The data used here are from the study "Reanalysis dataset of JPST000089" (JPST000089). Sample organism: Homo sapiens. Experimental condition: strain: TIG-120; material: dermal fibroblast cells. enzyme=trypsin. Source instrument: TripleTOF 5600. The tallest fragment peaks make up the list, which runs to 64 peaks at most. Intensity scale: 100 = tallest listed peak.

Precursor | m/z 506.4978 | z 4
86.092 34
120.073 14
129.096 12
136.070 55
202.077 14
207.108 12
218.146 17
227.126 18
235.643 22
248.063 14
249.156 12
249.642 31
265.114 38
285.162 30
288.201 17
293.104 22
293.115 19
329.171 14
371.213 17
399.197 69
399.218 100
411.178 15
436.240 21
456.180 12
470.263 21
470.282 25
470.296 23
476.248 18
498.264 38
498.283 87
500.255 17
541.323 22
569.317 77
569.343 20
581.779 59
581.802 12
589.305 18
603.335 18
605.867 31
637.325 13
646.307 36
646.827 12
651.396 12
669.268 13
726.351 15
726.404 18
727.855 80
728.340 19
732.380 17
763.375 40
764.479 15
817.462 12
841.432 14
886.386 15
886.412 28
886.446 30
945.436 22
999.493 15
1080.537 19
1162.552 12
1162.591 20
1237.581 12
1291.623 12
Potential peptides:
  RQNVAYEYLC[Carbamidomethyl]HLEEAK: 0.99
Molecular formula: C88H135N25O28S
Monoisotopic mass: 2021.9629 Da
Mass error: -0.4 ppm
Explained intensity: 32%
Bond coverage: 8 of 15
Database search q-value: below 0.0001
Protein: Ras GTPase-activating-like protein IQGAP1 (IQGAP1, P46940)
Residues: 36-51
Protein's organism: Homo sapiens
Observed mass: 2021.962 Da
Order not shown by the fragments: R1-Q2, N3-V4, C10-E14, A15-K16
Ions assigned: y2 at 218.15, y7 at 886.41, y8 at 999.49, y8(2+) at 500.26, y9 at 1162.55, y9(2+) at 581.78, y10 at 1291.62, y10(2+) at 646.31, b2 at 285.16, b4 at 498.28, b4(2+) at 249.64, b5 at 569.32, b6 at 732.38, a3 at 371.21, a4 at 470.28, a5 at 541.32, int(YEY) at 456.18